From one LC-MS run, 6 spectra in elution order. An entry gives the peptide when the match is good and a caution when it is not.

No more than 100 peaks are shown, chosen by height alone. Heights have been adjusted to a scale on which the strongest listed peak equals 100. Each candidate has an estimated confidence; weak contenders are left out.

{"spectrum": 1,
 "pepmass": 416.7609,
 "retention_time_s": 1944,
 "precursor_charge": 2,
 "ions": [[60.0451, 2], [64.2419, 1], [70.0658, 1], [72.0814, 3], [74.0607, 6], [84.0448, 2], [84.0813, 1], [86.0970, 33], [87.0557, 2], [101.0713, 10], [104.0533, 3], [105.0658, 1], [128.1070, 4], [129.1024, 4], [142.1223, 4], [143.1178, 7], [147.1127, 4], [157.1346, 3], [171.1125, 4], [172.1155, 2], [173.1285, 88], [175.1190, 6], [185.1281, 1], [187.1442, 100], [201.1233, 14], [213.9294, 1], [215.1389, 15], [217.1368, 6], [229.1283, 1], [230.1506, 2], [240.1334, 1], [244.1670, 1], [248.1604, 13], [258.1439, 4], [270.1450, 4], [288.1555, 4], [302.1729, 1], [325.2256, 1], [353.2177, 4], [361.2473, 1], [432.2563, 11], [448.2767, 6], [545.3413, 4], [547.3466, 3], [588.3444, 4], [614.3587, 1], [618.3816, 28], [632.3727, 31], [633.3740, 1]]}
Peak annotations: 147.11 [y1 +K] | 248.16 [y2 +T] | 361.25 [y3 +L] | 448.28 [y4 +S] | 547.35 [y5 +V] | 618.38 [y6 +A] | 215.14 [b2 +TI] | 129.10 [y1-18] | 230.15 [y2-18] | 74.06 [a1] | 187.14 [a2] | 143.12 [int. AV-28] | 157.13 [int. IA-28] | 171.11 [int. AV] | 173.13 [int. SL-28] | 185.13 [int. IA] | 201.12 [int. SL] | 240.13 [int. AVS-18] | 258.14 [int. AVS] | 302.17 [int. SLT] | 60.05 [S immonium] | 72.08 [V immonium] | 84.08 [K-17 immonium] | 86.10 [L/I immonium]
Putative IDs:
#1 TIAVSLTK - 0.99
Elemental formula: C37H69N9O12 | Calculated mass: 831.5066 Da | Precursor neutral mass: 831.507 Da | Order taken from the database: T1-I2

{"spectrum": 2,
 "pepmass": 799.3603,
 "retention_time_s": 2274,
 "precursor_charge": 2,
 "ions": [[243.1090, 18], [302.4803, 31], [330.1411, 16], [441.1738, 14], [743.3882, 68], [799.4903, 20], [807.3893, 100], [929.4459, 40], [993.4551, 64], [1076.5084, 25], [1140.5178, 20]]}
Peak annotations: 807.39 [y7] | 993.46 [y9 +GE] | 1140.52 [y10 +F] | 330.14 [b4] | 743.39 [y7-64] | 929.45 [y9-64] | 441.17 [b5-17] | 243.11 [int. NQ]
Putative IDs:
#1 AGSNQFGEPASVM[Oxidation]MR - 0.45
#2 AGSNQFGEPASVMM[Oxidation]R - 0.45
Precursor neutral mass: 1596.706 Da

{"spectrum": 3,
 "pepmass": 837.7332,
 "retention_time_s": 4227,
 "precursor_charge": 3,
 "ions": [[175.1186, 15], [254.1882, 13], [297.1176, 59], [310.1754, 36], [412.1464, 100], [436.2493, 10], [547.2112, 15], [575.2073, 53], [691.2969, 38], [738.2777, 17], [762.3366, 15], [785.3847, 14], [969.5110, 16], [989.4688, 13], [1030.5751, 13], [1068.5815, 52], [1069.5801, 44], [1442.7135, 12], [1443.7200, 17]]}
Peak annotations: 310.18 [y2 +YK] | 1030.58 [y8] | 297.12 [b3 +[Gln->pyro-Glu]-QGQ] | 412.15 [b4 +D] | 575.21 [b5 +Y] | 738.28 [b6 +Y] | 547.21 [a5]
Putative IDs:
#1 [Gln->pyro-Glu]-QGQDYYLKPMNC[Carbamidomethyl]PM[Oxidation]HILIYK - 0.90
Elemental formula: C114H171N27O31S3 | Calculated mass: 2510.1796 Da | Precursor neutral mass: 2510.178 Da | Order taken from the database: Q1-Q3, L7-C12, P13-I18, Y19-K20
Probable second peptide in the scan: RGDLNSAAIAVPAIATGGIAGGDDATR, 3+, precursor 837.44. Ions: 175.12 [y1] | 691.30 [y7] | 762.34 [y8] | 785.38 [b8] | 969.51 [b10] | 989.47 [y11] | 1068.58 [b11] | 1442.71 [y16]

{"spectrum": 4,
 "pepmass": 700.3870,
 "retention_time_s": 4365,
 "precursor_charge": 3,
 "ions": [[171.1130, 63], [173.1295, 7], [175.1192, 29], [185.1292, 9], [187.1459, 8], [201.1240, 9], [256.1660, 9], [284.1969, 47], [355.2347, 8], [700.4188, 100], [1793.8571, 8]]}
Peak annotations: 175.12 [y1 +R] | 171.11 [b2 +GI] | 284.20 [b3 +L] | 355.23 [b4 +A] | 185.13 [int. LA] | 256.17 [int. LAA]
Putative IDs:
#1 GILAAVDGTLLKGDDDRLTR - 0.60
#2 none of these - 0.40
Precursor neutral mass: 2098.139 Da

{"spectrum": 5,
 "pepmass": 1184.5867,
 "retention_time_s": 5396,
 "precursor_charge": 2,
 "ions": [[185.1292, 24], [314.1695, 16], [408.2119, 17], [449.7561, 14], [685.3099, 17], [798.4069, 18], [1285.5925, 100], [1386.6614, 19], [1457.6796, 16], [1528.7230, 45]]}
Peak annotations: 408.21 [y4] | 685.31 [y6 +NY] | 798.41 [y7 +L] | 1285.59 [y12] | 1386.66 [y13 +T] | 1457.68 [y14 +A] | 1528.72 [y15 +A] | 185.13 [b2 +AL] | 314.17 [b3 +E]
Putative IDs:
#1 ALEIGDQLAATPEGGFLNYSSSK - 0.90
Elemental formula: C104H162N26O37 | Calculated mass: 2367.1594 Da | Precursor neutral mass: 2367.159 Da | Order taken from the database: A1-L2, I4-L8, P12-F16, N18-Y19, S20-K23

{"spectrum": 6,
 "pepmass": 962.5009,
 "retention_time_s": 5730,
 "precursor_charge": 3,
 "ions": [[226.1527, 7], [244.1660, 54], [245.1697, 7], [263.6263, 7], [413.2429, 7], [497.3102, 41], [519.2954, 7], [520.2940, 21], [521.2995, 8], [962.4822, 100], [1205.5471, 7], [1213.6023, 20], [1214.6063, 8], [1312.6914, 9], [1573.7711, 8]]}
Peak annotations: 244.17 [y2 +PK] | 497.31 [y5 +PGV] | 1213.60 [y12] | 1312.69 [y13 +V] | 1205.55 [b10] | 1573.77 [b14] | 226.15 [y2-18] | 245.17 [y2 13C] | 1214.61 [y12 13C]
Putative IDs:
#1 YGVRPEQYPDIAALVGETSDNLPGVPK - 0.60
#2 none of these - 0.40
Precursor neutral mass: 2884.481 Da

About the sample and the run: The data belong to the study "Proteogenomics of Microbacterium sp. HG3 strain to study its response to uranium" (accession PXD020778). The biological material was derived from Microbacterium sp. The study examines the proteome of Microbacterium sp. HG3 exposed to 10 µM uranyl nitrate compared with unexposed control cultures. Samples were taken 30 min, 4 h and 24 h after exposure, and spectra were searched against a protein database derived from the strain's complete genome. Sample conditions: strain: HG3. Peptides were produced with trypsin as the protease. The instrument in this experiment was Q Exactive HF.